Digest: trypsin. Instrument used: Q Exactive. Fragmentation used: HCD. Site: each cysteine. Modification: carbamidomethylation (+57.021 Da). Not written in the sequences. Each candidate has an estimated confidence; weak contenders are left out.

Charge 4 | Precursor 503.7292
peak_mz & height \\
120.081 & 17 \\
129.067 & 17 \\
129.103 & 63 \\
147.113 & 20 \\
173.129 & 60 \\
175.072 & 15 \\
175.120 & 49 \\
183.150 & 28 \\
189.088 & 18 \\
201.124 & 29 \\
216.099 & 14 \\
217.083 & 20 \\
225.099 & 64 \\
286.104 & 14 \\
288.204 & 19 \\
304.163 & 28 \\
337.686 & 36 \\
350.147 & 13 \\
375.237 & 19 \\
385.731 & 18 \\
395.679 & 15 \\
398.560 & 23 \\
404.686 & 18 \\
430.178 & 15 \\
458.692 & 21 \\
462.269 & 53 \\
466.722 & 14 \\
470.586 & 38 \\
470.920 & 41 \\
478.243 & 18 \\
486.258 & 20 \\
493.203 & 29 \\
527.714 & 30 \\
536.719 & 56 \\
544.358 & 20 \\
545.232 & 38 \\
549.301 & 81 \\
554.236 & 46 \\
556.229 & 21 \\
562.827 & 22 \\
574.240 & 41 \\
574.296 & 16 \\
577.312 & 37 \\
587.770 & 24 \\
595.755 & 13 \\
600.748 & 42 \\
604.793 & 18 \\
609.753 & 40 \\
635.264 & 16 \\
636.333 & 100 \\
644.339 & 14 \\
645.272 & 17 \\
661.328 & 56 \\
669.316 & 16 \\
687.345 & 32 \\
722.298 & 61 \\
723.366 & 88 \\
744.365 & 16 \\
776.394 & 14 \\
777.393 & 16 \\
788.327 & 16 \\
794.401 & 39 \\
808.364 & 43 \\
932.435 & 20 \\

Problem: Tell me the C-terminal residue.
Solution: Arginine (R).

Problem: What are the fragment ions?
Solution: y1 (175.120), y2 (288.204), y3 (375.237), y4 (462.269), y5 (549.301), y6 (636.333), y7 (723.366), y8 (794.401), b2 (225.099), b5 (574.240), b8++ (430.178), b9++ (458.692), b12++ (609.753), b13++ (645.272), y8-H2O (776.394), b5-H2O (556.229), b10-H2O++ (493.203), b11-H2O++ (536.719), b12-H2O++ (600.748), int SL-CO (173.129), int SS (175.072), int SL (201.124), int SQ (216.099), int PDH (350.147), int PDHPGM (635.264)

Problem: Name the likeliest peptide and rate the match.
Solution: HSPDHPGMGSSQASSSSSLR
P(correct): 0.99
Alternatives: none

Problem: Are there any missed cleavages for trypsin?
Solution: None were missed.